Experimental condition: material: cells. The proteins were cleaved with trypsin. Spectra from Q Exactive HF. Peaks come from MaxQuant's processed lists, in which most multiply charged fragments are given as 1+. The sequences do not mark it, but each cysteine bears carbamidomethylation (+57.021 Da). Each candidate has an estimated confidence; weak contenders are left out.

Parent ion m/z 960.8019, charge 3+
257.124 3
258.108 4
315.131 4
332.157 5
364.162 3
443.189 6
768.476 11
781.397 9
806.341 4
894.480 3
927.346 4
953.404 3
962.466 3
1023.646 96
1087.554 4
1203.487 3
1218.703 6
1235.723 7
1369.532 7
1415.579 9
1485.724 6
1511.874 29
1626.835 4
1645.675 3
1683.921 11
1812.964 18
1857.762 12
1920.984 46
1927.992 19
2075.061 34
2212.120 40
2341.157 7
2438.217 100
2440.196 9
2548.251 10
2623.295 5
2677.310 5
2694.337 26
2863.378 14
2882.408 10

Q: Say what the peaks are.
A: [(768.476, "y7"), (1023.646, "y9 +VR"), (1235.723, "y11 +PD"), (1511.874, "y13 +LY"), (1683.921, "y15 +GD"), (1812.964, "y16 +E"), (1927.992, "y17 +D"), (2075.061, "y18 +F"), (2212.120, "y19 +H"), (2341.157, "y20 +E"), (2438.217, "y21 +P"), (2623.295, "y23 +GQ"), (2694.337, "y24 +A"), (258.108, "b3 +ADA"), (315.131, "b4 +G"), (443.189, "b5 +Q"), (806.341, "b8 +PEH"), (1369.532, "b13"), (1645.675, "b15 +LY"), (1857.762, "b17 +PD"), (1218.703, "y11-NH3"), (2548.251, "y22-H2O"), (2677.310, "y24-NH3"), (257.124, "int. AGQ"), (364.162, "int. PEH")]

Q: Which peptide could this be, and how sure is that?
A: ADAGQPEHFDEGDLYPDVRPALAQLR (confidence 99%)